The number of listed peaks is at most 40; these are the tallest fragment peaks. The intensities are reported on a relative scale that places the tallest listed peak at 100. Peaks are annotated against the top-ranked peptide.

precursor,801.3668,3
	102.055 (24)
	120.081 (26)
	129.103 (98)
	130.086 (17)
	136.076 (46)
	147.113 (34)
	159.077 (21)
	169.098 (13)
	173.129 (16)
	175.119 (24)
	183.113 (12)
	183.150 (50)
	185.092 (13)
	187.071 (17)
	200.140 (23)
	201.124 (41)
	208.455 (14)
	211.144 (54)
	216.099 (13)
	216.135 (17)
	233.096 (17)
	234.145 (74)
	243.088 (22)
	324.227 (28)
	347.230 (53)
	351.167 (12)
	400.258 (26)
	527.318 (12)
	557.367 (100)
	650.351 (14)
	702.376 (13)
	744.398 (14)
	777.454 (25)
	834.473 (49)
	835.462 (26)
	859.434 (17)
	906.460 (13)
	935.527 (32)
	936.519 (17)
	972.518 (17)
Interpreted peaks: {"147.113": "y1", "234.145": "y2", "347.230": "y3", "557.367": "y5", "777.454": "y7", "834.473": "y8", "935.527": "y9", "200.140": "b2", "400.258": "b4", "129.103": "y1-H2O", "130.086": "y1-NH3", "216.135": "y2-H2O", "183.113": "b2-NH3", "159.077": "internal TG", "173.129": "internal TV-CO", "183.150": "internal PI-CO", "187.071": "internal GE", "201.124": "internal TV", "211.144": "internal PI", "216.099": "internal TGG", "324.227": "internal PII", "102.055": "Imm-E", "136.076": "Imm-Y"}
Matches:
1. KATVGQNNGS(+79.97)EDGETGGYPIISK, probability 80%
2. KAT(+79.97)VGQNNGSEDGETGGYPIISK, probability 10%
The peaks do not settle the modification site.
Species: Neurospora crassa

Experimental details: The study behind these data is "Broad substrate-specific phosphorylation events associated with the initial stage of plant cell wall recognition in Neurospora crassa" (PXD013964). The sample material stems from Neurospora crassa. Proteins were subjected to digestion with trypsin. Instrument of acquisition: Q Exactive.